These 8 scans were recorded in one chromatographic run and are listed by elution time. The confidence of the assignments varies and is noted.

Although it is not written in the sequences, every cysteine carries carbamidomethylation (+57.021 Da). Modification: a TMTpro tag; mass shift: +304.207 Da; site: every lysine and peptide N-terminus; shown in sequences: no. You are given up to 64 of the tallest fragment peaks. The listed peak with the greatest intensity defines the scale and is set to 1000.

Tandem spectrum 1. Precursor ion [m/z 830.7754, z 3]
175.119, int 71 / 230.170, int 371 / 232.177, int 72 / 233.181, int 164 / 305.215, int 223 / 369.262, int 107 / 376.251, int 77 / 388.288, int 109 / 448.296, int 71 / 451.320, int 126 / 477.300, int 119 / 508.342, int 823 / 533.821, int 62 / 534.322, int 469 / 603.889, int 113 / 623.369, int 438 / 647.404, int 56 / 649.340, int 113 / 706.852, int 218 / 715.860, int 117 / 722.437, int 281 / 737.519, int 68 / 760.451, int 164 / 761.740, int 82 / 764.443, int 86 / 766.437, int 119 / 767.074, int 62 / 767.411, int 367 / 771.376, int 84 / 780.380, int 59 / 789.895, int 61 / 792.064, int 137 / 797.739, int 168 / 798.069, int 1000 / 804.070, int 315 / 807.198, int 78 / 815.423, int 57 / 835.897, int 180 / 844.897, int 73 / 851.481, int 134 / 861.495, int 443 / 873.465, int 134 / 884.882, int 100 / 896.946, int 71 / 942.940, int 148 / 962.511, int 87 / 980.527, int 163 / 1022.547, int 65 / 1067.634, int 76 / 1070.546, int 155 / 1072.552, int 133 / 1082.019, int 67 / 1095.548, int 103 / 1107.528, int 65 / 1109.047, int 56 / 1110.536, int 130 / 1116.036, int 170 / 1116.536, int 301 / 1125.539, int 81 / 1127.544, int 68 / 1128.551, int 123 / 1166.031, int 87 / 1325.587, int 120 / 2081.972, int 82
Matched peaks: 175.119 is y1 +R, 764.443 is y7, 861.495 is y8 +P, 647.404 is y9²⁺ +K, 760.451 is y11²⁺ +PE, 376.251 is b1 +A, 477.300 is b2 +T, 815.423 is b9²⁺, 873.465 is b6-H3PO4, 766.437 is b9-H3PO4²⁺, 305.215 is cleaved tag
Top hit: ATPTES(ph)PEKPPPPAVQR
Confidence in the match: more likely than not, 70%
Alternative assignments: ATPT(ph)ESPEKPPPPAVQR (less likely, 15%)

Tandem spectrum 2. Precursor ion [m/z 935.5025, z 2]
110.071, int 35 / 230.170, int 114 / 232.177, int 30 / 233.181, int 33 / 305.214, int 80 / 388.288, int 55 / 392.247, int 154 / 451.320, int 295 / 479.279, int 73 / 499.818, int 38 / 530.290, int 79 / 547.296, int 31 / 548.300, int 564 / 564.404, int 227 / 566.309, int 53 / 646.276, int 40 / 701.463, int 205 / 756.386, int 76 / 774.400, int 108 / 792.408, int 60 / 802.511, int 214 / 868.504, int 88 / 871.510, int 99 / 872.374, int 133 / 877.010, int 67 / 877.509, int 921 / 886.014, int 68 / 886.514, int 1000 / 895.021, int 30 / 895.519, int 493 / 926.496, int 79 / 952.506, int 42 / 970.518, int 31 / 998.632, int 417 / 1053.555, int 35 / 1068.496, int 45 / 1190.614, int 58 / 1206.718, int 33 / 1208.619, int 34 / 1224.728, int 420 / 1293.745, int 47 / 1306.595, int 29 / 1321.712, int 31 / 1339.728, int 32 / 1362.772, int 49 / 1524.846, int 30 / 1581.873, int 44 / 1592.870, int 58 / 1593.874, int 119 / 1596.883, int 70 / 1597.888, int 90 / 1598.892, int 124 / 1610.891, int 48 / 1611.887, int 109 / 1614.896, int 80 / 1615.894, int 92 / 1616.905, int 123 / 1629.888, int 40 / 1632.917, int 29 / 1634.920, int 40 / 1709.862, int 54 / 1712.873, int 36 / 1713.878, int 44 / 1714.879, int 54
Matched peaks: 451.320 is y1 +K, 564.404 is y2 +L, 701.463 is y3 +H, 802.511 is y4 +T, 998.632 is y6 +PV, 499.818 is y6²⁺, 1224.728 is y8 +PE, 392.247 is b1 +S, 479.279 is b2 +S, 646.276 is b3 +S(ph), 872.374 is b5 +PE, 1068.496 is b7 +PV, 1306.595 is b9 +TH, 1206.718 is y8-H2O, 1293.745 is y9-H3PO4, 548.300 is b3-H3PO4, 774.400 is b5-H3PO4, 970.518 is b7-H3PO4, 1208.619 is b9-H3PO4, 1321.712 is b10-H3PO4, 886.514 is precursor-H3PO4²⁺, 926.496 is precursor-H2O²⁺, 110.071 is imm. H, 305.214 is cleaved tag
Top hit: SSS(ph)PEPVTHLK
Confidence in the match: almost certain, 99%
Modified residues: phosphorylation on S3 | Stretches of unproven order: P4-E5, P6-V7

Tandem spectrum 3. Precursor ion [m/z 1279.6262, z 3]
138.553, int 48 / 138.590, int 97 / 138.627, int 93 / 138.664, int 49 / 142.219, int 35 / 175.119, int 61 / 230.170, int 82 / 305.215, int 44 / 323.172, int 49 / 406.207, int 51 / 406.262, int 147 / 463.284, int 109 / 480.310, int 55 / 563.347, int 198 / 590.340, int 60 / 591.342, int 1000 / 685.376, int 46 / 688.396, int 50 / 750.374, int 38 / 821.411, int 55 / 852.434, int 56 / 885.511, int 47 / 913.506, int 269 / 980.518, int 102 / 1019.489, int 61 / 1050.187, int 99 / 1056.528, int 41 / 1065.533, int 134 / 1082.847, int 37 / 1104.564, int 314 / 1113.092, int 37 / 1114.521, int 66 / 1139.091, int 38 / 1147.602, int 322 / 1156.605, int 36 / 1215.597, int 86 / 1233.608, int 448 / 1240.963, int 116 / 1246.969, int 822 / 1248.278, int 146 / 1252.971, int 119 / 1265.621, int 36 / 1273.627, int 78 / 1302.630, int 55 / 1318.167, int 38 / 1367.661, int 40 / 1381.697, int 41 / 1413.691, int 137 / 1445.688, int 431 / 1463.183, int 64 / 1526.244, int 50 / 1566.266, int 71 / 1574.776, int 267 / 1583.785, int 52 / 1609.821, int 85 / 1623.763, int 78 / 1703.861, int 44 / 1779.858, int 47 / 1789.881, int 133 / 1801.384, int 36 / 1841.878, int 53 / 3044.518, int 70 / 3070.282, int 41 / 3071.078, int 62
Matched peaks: 175.119 is y1 +R, 406.207 is y4 +GSS, 750.374 is y8, 821.411 is y9 +A, 1104.564 is y12 +PSV, 1233.608 is y13 +E, 1445.688 is y15 +PD, 1114.521 is y22²⁺, 1623.763 is y32²⁺, 1082.847 is y32³⁺, 406.262 is b1 +T, 463.284 is b2 +G, 591.342 is b3 +Q, 688.396 is b4 +P, 913.506 is b6 +PQ, 1609.821 is b13, 980.518 is b16²⁺ +PPR, 1113.092 is b19²⁺ +PPA, 1302.630 is b22²⁺ +S(ph)PD, 1215.597 is y13-H2O, 1779.858 is y19-H3PO4, 1065.533 is y22-H3PO4²⁺, 1265.621 is y26-H3PO4²⁺, 1413.691 is y29-H3PO4²⁺, 1526.244 is y31-H3PO4²⁺, 1574.776 is y32-H3PO4²⁺, 1147.602 is b20-H3PO4²⁺, 1318.167 is b23-H3PO4²⁺, 563.347 is a3, 885.511 is a6, 1246.969 is precursor-H3PO4³⁺, 1273.627 is precursor-H2O³⁺, 323.172 is int QPP, 305.215 is cleaved tag
Top hit: TGQPPQPAQSGQQPPRPPAS(ph)PDEPSVAASSVGSSR
Confidence in the match: highly likely, 90%
Modified residues: phosphorylation on S20 | Stretches of unproven order: P5-Q6, P7-Q13, P14-R16, P17-A19, P21-D22, P24-V26, A28-V31, G32-S34

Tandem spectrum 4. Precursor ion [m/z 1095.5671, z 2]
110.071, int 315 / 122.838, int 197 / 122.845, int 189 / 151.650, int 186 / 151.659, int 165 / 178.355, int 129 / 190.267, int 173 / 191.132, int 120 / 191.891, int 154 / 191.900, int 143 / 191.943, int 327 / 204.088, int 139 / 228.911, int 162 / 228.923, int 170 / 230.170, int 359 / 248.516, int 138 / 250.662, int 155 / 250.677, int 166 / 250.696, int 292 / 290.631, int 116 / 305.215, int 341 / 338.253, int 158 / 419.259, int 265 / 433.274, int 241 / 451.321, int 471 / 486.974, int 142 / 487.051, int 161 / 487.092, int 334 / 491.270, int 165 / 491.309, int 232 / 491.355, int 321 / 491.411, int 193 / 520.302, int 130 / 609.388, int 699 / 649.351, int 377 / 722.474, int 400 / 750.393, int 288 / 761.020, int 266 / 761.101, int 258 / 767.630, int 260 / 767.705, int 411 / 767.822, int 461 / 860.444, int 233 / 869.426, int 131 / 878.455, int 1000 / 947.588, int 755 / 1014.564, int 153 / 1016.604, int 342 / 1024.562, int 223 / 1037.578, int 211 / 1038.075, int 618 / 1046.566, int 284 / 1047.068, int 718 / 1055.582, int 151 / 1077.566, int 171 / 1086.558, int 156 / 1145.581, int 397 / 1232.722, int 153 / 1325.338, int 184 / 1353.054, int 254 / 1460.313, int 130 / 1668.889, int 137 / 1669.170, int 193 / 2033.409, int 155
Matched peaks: 451.321 is y1 +K, 609.388 is y3 +GT, 722.474 is y4 +L, 947.588 is y6 +PQ, 419.259 is b1 +N, 520.302 is b2 +T, 649.351 is b3 +E, 750.393 is b4 +T, 878.455 is b5 +Q, 1016.604 is y7-H3PO4, 860.444 is b5-H2O, 1145.581 is b8-H3PO4, 1086.558 is precursor-H2O²⁺, 305.215 is cleaved tag
Top hit: NTETQPTS(ph)PQLGTK
Confidence in the match: highly likely, 95%
Modified residues: phosphorylation on S8 | Stretches of unproven order: P6-S8, P9-Q10, G12-T13

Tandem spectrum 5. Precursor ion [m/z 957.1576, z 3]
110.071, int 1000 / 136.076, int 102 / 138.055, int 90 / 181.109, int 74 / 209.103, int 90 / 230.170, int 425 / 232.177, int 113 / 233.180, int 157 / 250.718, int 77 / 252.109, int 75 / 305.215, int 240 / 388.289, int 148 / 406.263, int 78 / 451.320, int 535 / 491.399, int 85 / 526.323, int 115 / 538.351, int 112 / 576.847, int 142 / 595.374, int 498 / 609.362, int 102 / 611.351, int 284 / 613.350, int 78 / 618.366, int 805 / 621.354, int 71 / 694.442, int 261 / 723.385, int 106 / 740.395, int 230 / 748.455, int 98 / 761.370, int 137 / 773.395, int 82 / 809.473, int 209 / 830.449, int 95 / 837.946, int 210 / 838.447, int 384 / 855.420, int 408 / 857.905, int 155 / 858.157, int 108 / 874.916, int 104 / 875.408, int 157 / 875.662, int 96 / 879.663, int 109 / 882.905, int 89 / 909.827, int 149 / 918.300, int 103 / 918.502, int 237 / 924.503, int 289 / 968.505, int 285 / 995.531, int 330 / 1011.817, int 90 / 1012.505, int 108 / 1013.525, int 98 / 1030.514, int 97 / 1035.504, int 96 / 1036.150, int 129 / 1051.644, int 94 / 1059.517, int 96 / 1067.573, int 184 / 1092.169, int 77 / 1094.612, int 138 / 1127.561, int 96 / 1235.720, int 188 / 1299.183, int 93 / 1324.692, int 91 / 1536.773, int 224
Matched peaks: 451.320 is y1 +K, 538.351 is y2 +S, 595.374 is y3 +G, 694.442 is y4 +V, 809.473 is y5 +D, 924.503 is y6 +D, 995.531 is y7 +A, 1094.612 is y8 +V, 1324.692 is y10 +TE, 1536.773 is y12 +PD, 1051.644 is b4, 526.323 is b4²⁺, 576.847 is b5²⁺ +T, 773.395 is b8²⁺ +T(ph)PD, 1235.720 is b6-H3PO4, 618.366 is b6-H3PO4²⁺, 406.263 is a1, 305.215 is cleaved tag
Top hit: EKGQTT(ph)PDTEVADDVGSK
Confidence in the match: highly likely, 95%
Modified residues: phosphorylation on T6 | Stretches of unproven order: E1-Q4, P7-D8, T9-E10

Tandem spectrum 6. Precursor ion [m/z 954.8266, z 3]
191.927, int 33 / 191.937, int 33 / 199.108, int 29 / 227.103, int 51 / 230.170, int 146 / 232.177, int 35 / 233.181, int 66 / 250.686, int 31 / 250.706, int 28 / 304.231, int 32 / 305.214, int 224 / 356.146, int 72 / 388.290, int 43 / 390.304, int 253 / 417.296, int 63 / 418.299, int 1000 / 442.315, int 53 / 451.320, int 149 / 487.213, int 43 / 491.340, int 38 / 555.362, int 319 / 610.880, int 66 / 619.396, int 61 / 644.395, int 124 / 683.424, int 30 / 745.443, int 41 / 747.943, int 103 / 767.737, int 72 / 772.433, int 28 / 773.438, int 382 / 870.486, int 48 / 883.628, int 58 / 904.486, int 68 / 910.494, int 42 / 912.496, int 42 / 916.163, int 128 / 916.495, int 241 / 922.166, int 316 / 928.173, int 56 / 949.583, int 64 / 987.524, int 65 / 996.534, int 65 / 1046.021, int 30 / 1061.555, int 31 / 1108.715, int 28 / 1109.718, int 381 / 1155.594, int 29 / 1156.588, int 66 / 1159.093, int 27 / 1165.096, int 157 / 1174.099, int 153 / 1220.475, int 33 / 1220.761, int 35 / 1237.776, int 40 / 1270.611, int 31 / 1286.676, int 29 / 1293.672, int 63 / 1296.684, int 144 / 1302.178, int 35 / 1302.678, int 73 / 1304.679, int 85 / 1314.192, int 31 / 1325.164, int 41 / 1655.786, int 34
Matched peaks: 451.320 is y1 +K, 883.628 is y2 +K, 442.315 is y2²⁺, 1109.718 is y4 +PE, 555.362 is y4²⁺, 1237.776 is y5 +Q, 619.396 is y5²⁺, 683.424 is y6²⁺ +Q, 747.943 is y7²⁺ +E, 418.299 is b1 +L, 644.395 is b3 +PE, 773.438 is b4 +E, 870.486 is b5 +P, 1220.761 is y5-NH3, 610.880 is y5-NH3²⁺, 904.486 is y10-H3PO4²⁺, 996.534 is y12-H3PO4²⁺, 1174.099 is y15-H3PO4²⁺, 1155.594 is b8-H3PO4, 1270.611 is b9-H3PO4, 1655.786 is b12-H3PO4, 390.304 is a1, 745.443 is a4, 922.166 is precursor-H3PO4³⁺, 199.108 is int PE-CO, 227.103 is int PE, 356.146 is int PEE, 305.214 is cleaved tag
Top hit: LPEEPSS(ph)EDEQQPEKK
Confidence in the match: highly likely, 90%
Alternative assignments: LPEEPS(ph)SEDEQQPEKK (less likely, 10%)
Modified residues: phosphorylation on S7 | Stretches of unproven order: P2-E3, S6-D9, P13-E14

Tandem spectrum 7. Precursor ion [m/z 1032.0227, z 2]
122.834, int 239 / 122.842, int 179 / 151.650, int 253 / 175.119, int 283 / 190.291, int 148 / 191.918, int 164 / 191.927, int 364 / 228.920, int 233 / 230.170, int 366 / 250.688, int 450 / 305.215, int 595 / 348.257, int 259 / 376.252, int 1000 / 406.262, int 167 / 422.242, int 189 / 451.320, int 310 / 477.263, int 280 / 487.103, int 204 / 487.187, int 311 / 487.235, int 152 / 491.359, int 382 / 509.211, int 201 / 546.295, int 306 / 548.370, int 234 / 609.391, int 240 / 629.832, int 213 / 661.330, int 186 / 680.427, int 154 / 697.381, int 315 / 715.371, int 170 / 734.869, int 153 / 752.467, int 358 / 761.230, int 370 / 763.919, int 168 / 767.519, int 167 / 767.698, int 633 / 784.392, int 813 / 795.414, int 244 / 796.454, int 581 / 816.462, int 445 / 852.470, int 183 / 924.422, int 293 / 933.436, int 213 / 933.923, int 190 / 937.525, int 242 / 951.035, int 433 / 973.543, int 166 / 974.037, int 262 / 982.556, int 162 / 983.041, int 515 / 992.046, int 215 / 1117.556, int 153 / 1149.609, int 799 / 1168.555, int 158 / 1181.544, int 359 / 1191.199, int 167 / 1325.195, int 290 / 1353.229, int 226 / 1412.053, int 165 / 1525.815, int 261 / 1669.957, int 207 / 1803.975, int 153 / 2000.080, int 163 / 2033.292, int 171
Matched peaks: 451.320 is y1 +K, 609.391 is y3 +GT, 680.427 is y4 +A, 937.525 is y6 +QE, 1149.609 is y8 +PD, 376.252 is b1 +A, 795.414 is y12-H3PO4²⁺, 816.462 is b5-H3PO4, 348.257 is a1, 983.041 is precursor-H3PO4²⁺, 305.215 is cleaved tag
Top hit: APM(ox)LT(ph)PDQEAGTK
Confidence in the match: almost certain, 99%
Modified residues: oxidation on M3 and phosphorylation on T5 | Stretches of unproven order: P2-T5, P6-D7, Q8-E9, G11-T12

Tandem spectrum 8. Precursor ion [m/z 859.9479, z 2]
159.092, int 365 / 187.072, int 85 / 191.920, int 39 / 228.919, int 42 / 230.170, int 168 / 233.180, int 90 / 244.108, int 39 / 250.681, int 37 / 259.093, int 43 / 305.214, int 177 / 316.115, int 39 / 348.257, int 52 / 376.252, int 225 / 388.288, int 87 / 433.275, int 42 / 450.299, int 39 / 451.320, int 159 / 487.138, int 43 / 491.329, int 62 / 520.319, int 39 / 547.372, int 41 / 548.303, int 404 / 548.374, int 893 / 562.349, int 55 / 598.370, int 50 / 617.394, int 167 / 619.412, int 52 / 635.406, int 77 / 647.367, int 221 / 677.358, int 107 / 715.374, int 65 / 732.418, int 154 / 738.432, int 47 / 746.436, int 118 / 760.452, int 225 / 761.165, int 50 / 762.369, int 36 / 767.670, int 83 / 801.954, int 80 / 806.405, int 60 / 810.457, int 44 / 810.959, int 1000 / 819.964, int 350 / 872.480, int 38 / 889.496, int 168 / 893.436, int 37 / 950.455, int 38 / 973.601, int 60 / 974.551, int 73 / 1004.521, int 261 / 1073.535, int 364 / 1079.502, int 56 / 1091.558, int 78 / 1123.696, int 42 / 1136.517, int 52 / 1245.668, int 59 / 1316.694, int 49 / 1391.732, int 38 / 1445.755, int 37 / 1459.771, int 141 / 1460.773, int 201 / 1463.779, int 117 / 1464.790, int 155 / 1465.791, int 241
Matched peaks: 451.320 is y1 +K, 548.374 is y2 +P, 715.374 is y3 +S(ph), 376.252 is b1 +A, 433.275 is b2 +G, 548.303 is b3 +D, 647.367 is b4 +V, 760.452 is b5 +L, 889.496 is b6 +E, 1004.521 is b7 +D, 617.394 is y3-H3PO4, 732.418 is y4-H3PO4, 974.551 is y6-H3PO4, 1245.668 is y9-H3PO4, 1073.535 is b8-H3PO4, 348.257 is a1, 810.959 is precursor-H3PO4²⁺, 305.214 is cleaved tag
Top hit: AGDVLEDS(ph)PK
Confidence in the match: almost certain, 99%
Modified residues: phosphorylation on S8 | Stretches of unproven order: none

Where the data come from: Organism: Mus musculus. The study characterises knock-in mice carrying a human autism-linked Dyrk1a frameshift mutation (I48K) and tests whether early chronic lithium treatment rescues their phenotypes. Whole-brain phospho-proteomes were compared between wild-type and mutant mice, vehicle- or lithium-treated, at postnatal day 21. Only two fraction runs are deposited, so each run likely holds several conditions. Experimental condition: material: whole brain; time: postnatal day 21; extract: phosphopeptide immunoaffinity enrichment. Digestion was done with trypsin. Data were collected with HCD fragmentation on Orbitrap Fusion.